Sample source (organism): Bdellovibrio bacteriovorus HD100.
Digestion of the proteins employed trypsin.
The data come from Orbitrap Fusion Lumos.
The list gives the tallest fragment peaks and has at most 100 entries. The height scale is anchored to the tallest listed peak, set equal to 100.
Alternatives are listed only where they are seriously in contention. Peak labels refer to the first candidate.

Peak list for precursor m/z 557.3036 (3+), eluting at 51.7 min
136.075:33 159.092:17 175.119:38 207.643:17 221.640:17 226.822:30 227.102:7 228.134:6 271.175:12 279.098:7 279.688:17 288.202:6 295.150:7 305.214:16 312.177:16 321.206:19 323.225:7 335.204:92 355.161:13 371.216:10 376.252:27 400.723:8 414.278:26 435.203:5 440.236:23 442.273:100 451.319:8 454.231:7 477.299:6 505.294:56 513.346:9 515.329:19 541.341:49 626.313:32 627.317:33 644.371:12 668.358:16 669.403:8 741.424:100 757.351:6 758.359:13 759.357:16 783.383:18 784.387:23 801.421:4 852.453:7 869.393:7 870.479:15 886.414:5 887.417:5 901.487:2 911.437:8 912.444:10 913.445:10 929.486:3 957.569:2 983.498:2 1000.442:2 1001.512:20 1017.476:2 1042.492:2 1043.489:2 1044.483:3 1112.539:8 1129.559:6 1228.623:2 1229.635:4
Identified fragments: 175.12 = y1+; 221.64 = b1++; 227.10 = internal-EP; 228.13 = internal-VQ; 271.18 = b2++; 288.20 = y2+; 305.21 = whole tag; 335.20 = b3++; 355.16 = internal-PEQ; 371.22 = y6++; 400.72 = b4++; 414.28 = a1+; 442.27 = b1+; 454.23 = internal-PEQV; 513.35 = a2+; 515.33 = y4+; 541.34 = b2+; 644.37 = y5+; 669.40 = b3+; 741.42 = y6+; 852.45 = y7-H2O+; 901.49 = a5+; 929.49 = b5+; 983.50 = y8-H2O+; 1001.51 = y8+; 1112.54 = y9-NH3+; 1129.56 = y9+; 1228.62 = y10+
Candidate peptides: {"(+304.21)-HVQMEPEQVLR": "firm, 99%"}
Modifications: a TMTpro tag on the N-terminus | Organism: Bdellovibrio bacteriovorus | Neutral mass: 1668.889 Da
Probably mixed in: (+304.21)-AEYDQMWQHR (3+, m/z 556.60): 312.18 = y2+; 440.24 = y3+; 505.29 = b2+; 626.31 = y4+; 668.36 = b3+; 757.35 = y5+; 783.38 = b4+; 911.44 = b5+; 1000.44 = y7+